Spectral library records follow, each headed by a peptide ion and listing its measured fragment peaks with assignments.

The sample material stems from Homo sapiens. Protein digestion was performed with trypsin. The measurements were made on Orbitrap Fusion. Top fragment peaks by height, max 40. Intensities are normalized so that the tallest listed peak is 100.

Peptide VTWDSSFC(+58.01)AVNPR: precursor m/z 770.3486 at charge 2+
110.071 11
120.081 9 F immonium
128.107 9
130.065 13
159.092 98 W immonium
173.128 34 a2+
175.119 14 y1+
201.123 36 b2+
247.108 12
260.141 18 int(TW-CO)
264.136 8
272.172 43 y2+
284.764 9
285.087 23
288.134 14 int(TW)
302.114 33 int(WD)
369.193 18 b3-H2O+
386.216 45 y3+
389.147 12 int(WDS)
403.163 18 int(TWD)
481.069 13
485.285 17 y4+
556.323 34 y5+
559.220 9
652.778 9
661.288 11 y11-H2O++
671.157 9
717.340 85 y6+
802.466 9
864.409 86 y7+
925.475 8
951.440 60 y8+
957.512 17
958.493 10
1002.460 13
1038.473 100 y9+
1135.478 8 y10-H2O+
1153.498 89 y10+
1155.528 11
1339.580 39 y11+
Probability correct: 0.99

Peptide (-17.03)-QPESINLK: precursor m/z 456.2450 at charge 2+
110.071 4
110.923 3
110.991 3
120.081 11
121.281 3
129.102 15 y1-H2O+
130.086 8 y1-NH3+
136.076 10
147.113 16 y1+
173.491 100
174.137 4
175.120 7
181.097 16 a2+
209.092 22 b2+
228.134 5
234.123 6
260.198 12 y2+
315.169 7 int(SIN)
338.136 5 b3+
374.241 13 y3+
402.499 6
410.855 20
445.402 5
481.004 6
481.102 6
481.172 6
487.326 12 y4+
504.550 5
574.359 16 y5+
588.347 7
650.365 10
685.388 8 y6-H2O+
703.409 9
812.449 5
Probability correct: 0.99

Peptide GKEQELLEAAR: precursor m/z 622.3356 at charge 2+
110.071 5
129.102 62
130.086 7
136.076 7
141.102 6
147.113 16
169.097 6 b2-NH3+
173.491 100
173.504 6
175.119 11 y1+
186.124 36 b2+
199.181 6
200.103 10
260.198 7
297.157 17 b3-H2O+
315.168 13 b3+
317.195 9 y3+
390.200 8
446.240 17 y4+
461.235 9
481.908 7
481.982 7
559.323 23 y5+
572.271 7 b5+
591.790 5
593.826 7 y10++
600.783 10
605.311 8
613.338 6 p-H2O++
614.314 11
672.408 31 y6+
789.410 9
801.451 31 y7+
830.420 7
903.449 8
912.486 8 y8-NH3+
929.509 36 y8+
985.401 11
1041.549 8
1058.553 53 y9+
Probability correct: 0.99

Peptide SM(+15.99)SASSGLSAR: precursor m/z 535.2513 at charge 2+
129.103 14
136.040 25
138.379 8
149.047 26
154.051 48
167.056 30
184.631 13
200.038 18
235.078 22 b2+
239.097 26
240.095 13
258.111 14 b3-CH4SO+
281.055 19
293.681 13
299.063 100
299.786 13
312.859 13
338.404 13
344.978 18
359.031 29
415.041 39
422.738 12
503.300 15 y5+
506.385 13
560.336 14
590.331 21 y6+
617.720 15
670.309 20
677.364 38 y7+
721.397 12
748.399 30 y8+
779.347 15
817.423 20 y9-H2O+
830.633 14
835.436 89 y9+
881.392 17
961.062 14
963.340 14
1059.051 15
Probability correct: 0.99

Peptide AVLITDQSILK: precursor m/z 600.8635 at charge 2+
110.071 16
120.081 29
129.102 64 y1-H2O+
130.087 18 y1-NH3+
136.076 35
143.118 38 a2+
147.113 31 y1+
157.061 15
171.113 48 b2+
173.129 12
175.119 31
199.181 33
201.124 29
234.144 14
284.198 35 b3+
288.205 15
321.179 14
532.279 16
588.378 12 y5+
619.311 40
624.355 15
640.342 16
689.686 39
690.019 44
690.357 23
701.326 29
703.405 16 y6+
713.363 32
713.699 37
714.039 18
732.399 16
757.871 17
780.412 33
804.456 100 y7+
818.483 12
868.462 19
917.541 43 y8+
939.488 15
960.485 13
1030.627 22 y9+
Probability correct: 0.99